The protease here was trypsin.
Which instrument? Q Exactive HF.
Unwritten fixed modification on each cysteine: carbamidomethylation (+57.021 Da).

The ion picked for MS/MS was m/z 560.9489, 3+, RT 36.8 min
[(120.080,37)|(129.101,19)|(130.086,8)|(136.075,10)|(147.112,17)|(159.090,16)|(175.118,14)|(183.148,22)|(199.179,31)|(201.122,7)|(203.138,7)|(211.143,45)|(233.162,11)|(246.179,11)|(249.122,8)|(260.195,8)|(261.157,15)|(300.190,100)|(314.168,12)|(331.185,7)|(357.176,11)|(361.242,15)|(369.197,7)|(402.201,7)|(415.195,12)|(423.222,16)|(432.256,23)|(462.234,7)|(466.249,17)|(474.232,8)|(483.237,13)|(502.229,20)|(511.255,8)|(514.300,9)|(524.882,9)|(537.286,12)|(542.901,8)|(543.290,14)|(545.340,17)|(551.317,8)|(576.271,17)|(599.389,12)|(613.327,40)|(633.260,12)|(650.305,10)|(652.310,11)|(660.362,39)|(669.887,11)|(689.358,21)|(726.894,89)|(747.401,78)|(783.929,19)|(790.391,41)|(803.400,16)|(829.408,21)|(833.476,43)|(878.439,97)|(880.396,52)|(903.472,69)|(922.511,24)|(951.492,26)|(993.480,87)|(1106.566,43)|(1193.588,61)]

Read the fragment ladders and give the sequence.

Precursor record: m/z 560.9489 | charge 3+ | neutral mass 1679.825 Da.

y-ion series, C-terminus onward, starting at 19.018 (water plus a proton):
y1 147.112: +128.094 = K
y2 246.179: +99.067 = V
y3 432.256: +186.077 = W
y4 545.340: +113.084 = L/I
y5 660.362: +115.022 = D
y6 747.401: +87.039 = S
y7 878.439: +131.038 = M
Intact peptide (MH+) less the final y ion: 802.39 = a gap that this step does not resolve

Reading the b ions from the N-terminus, with a proton (1.007) as the start:
b? 462.234: +461.227 = a gap that this step does not resolve
b? 576.271: +114.037 = N
b? 689.358: +113.087 = L/I
b? 803.400: +114.042 = N

Putting the steps together: {461.227}NLNMSDLWVK. This is not a full sequence. I and L are not distinguished.

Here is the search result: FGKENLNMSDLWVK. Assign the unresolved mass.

- FGKE: calculated 461.227, observed 461.227
Whole peptide: calculated 1679.834 Da, measured 1679.825.

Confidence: very high, 99%
Peak annotations:
immonium F 120.080
y1-H2O 129.101
y1-NH3 130.086
y1 147.112
immonium W 159.090
y2 246.179
internal ENL 357.176
b7^2 402.201
internal DLW 415.195
y3 432.256
b4 462.234
b9-H2O^2 502.229
y4 545.340
b5 576.271
y5 660.362
b6 689.358
y6 747.401
b7 803.400
y7 878.439